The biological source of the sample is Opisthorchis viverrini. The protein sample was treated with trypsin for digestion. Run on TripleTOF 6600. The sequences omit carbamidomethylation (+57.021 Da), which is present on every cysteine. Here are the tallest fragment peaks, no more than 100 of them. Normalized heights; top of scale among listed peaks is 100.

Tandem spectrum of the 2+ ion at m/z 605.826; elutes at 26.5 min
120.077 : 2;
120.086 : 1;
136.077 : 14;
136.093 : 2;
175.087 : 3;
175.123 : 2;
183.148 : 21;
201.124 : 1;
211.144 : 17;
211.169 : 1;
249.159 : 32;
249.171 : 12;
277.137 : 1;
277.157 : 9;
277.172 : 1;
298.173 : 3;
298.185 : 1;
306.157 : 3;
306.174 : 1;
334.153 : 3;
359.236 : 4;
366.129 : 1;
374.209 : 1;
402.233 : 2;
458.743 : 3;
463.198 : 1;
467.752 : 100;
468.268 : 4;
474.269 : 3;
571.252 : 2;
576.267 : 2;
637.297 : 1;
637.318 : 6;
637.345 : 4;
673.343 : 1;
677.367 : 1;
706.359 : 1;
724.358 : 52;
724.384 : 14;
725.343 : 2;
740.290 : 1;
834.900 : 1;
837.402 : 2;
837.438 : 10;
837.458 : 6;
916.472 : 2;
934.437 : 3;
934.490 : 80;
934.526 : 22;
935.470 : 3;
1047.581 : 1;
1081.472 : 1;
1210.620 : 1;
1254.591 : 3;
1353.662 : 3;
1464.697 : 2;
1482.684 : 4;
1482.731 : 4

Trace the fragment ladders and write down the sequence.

A precursor at m/z 605.826 with charge 2+ means a neutral mass of 1209.637 Da.

y fragments, read from the C-terminus, starting with one water and one proton (19.018):
y? 359.236: +340.218 = an unresolved gap
y? 474.269: +115.033 = D
y? 637.318: +163.049 = Y
y? 724.358: +87.040 = S
y? 837.438: +113.080 = L/I
y? 934.490: +97.052 = P
y? 1047.581: +113.091 = L/I
Last y -> MH+ (whole peptide): 163.06 = Y

b ions in order from the N-terminus, measured from a proton (1.007):
b2 277.157: +276.150 = a gap that could be L/I + Y
b3 374.209: +97.052 = P

Putting the steps together: YLPLSYD[340.218]. This is not a full sequence. L stands for leucine or isoleucine, which have the same mass.

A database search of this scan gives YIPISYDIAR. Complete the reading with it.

340.218 Da is IAR, whose residues add up to 340.222.
Total: 1209.639 Da calculated, 1209.637 Da from the precursor.

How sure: 99%
Peaks accounted for:
immonium Y 136.077
internal IP-CO 183.148
internal IS 201.124
internal IP 211.144
a2 249.159
b2 277.157
internal PIS 298.173
y3 359.236
internal SYD 366.129
b3 374.209
y8-H2O²⁺ 458.743
y8²⁺ 467.752
y4 474.269
internal PISYD 576.267
y5 637.318
y6-H2O 706.359
y6 724.358
y7 837.438
y8-H2O 916.472
y8 934.490
y9 1047.581
Probable second peptide in the scan: FWEVISDEHGVDPTGK (3+), giving b2 334.153, y4 402.233, b3 463.198, y12 1254.591, y13 1353.662